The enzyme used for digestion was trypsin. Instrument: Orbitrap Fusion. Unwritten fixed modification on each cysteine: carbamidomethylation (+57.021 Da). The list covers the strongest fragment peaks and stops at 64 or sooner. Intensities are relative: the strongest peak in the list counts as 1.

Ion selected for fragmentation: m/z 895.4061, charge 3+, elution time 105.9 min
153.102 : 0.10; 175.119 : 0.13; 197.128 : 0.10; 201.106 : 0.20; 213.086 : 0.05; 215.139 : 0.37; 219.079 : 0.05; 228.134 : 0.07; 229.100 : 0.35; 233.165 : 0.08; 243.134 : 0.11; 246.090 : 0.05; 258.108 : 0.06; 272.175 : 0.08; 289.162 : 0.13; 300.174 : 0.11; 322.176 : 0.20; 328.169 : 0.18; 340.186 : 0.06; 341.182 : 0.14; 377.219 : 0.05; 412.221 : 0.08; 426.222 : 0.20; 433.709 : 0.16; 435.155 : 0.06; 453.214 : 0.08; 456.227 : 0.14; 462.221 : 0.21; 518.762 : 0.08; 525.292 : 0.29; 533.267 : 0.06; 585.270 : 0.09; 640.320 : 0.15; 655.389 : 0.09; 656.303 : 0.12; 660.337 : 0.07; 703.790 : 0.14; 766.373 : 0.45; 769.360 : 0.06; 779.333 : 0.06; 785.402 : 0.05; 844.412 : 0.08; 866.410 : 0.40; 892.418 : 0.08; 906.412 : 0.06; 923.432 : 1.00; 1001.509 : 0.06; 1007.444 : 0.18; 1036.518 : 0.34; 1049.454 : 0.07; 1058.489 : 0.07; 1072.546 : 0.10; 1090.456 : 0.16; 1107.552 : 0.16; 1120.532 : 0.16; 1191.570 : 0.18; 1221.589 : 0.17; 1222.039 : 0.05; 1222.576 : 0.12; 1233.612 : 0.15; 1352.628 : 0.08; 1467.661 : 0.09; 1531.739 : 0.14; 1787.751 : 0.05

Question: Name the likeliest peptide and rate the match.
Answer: {"ELPMVQEASTMDMNALGPEDVHNR": "99%"}

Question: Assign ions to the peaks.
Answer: 175.119 y1 | 289.162 y2 | 426.222 y3 | 525.292 y4 | 640.320 y5 | 769.360 y6 | 866.410 y7 | 433.709 y7^2+ | 923.432 y8 | 462.221 y8^2+ | 1036.518 y9 | 518.762 y9^2+ | 1107.552 y10 | 1221.589 y11 | 1352.628 y12 | 1467.661 y13 | 243.134 b2 | 340.186 b3 | 906.412 y8-NH3 | 1049.454 y19-NH3^2+ | 322.176 b3-H2O | 453.214 b4-H2O | 215.139 a2 | 201.106 PM-CO internal | 228.134 VQ internal | 229.100 PM internal | 246.090 MN internal | 258.108 QE internal | 328.169 PMV internal | 435.155 STMD internal | 456.227 PMVQ internal | 585.270 PMVQE internal | 656.303 PMVQEA internal

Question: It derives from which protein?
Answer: Uncharacterized protein (HW564_05460, A0A850LFI9, Ruegeria pomeroyi), residues 71 to 94.

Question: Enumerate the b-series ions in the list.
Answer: b2 and b3.